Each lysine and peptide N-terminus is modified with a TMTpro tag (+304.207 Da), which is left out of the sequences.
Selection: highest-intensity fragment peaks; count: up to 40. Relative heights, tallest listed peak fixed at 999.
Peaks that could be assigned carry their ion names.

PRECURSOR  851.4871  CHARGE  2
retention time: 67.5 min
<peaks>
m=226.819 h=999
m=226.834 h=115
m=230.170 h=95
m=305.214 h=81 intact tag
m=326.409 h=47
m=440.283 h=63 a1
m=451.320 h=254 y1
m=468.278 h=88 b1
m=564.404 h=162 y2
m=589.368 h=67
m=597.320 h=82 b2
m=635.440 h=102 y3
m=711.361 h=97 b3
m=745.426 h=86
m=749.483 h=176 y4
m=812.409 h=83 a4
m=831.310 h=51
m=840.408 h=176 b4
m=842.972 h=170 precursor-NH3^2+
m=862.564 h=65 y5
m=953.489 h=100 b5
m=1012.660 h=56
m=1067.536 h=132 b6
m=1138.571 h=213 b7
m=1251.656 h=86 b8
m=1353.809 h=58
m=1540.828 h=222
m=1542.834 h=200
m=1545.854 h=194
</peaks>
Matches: {"YENELNALK": "99%"}
Modified residues: only the fixed ones; Elemental formula: C64[13C]14H126N14[15N]4O23; Share of listed intensity explained: 49%; Backbone bonds with an ion: 8 of 8; Protein: Penicillin G acylase (Bd2313, Q6MKS0); Residues: 529-537; Taxon: Bdellovibrio bacteriovorus; Order not shown by the fragments: none

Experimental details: Source species: Bdellovibrio bacteriovorus HD100. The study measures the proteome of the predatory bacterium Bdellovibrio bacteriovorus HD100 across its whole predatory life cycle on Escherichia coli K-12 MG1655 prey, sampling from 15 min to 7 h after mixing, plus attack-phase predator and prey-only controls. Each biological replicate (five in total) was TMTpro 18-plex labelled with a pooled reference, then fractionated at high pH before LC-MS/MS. Digestion protease: trypsin. These spectra were measured on Orbitrap Fusion Lumos.